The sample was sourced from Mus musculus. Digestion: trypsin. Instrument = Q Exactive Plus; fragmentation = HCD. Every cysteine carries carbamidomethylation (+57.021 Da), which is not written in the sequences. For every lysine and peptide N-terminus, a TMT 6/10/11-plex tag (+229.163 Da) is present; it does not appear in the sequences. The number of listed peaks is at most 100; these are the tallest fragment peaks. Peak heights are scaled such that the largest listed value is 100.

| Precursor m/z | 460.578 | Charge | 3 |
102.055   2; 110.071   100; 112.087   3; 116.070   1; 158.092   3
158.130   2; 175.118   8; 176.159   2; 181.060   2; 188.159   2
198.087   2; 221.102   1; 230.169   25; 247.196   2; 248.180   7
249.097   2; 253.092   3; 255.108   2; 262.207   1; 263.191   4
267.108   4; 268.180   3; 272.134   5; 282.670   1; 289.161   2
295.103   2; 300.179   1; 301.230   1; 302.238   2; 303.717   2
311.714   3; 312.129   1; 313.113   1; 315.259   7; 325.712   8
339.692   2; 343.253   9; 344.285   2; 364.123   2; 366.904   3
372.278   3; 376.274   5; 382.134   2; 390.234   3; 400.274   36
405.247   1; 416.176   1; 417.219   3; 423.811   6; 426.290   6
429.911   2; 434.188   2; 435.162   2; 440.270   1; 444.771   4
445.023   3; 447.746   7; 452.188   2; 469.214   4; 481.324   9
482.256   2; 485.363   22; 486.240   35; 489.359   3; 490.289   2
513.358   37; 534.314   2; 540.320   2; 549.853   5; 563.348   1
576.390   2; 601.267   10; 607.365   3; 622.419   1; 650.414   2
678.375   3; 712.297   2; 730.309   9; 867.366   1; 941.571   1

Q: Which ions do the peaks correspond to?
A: {"y1 +R": 175.118, "y2 +N": 289.161, "y3 +Q": 417.219, "y4 +S[Dehydrated]": 486.240, "y5 +D": 601.267, "y6 +E": 730.309, "y7 +H": 867.366, "y7++": 434.188, "b1 +L": 343.253, "b2 +G": 400.274, "b3 +I": 513.358, "b4 +H": 650.414, "b4++": 325.712, "b5++ +E": 390.234, "b6++ +D": 447.746, "b7++ +S[Dehydrated]": 482.256, "y1-NH3": 158.092, "y2-NH3": 272.134, "y4-NH3": 469.214, "y6-H2O": 712.297, "a1": 315.259, "a2": 372.278, "a3": 485.363, "a4": 622.419, "int(S[Dehydrated]Q)": 198.087, "int(HE-H2O)": 249.097, "int(HE)": 267.108, "int(DS[Dehydrated]Q-H2O)": 295.103, "int(S[Dehydrated]QN)": 312.129, "int(DS[Dehydrated]Q)": 313.113, "int(HED-H2O)": 364.123, "int(HED)": 382.134, "imm(E)": 102.055, "imm(H)": 110.071, "imm(R-NH3)": 112.087, "intact tag": 230.169}

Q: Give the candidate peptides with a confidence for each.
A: LGIHEDS[Dehydrated]QNR (90%)

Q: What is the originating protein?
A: Heat shock protein HSP 90-alpha (Hsp90aa1, P07901), residues 448 to 457.

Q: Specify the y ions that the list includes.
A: y1, y2, y3, y4, y5, y6 and y7.

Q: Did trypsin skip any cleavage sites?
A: None.

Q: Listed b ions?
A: b1, b2, b3, b4, b5, b6 and b7.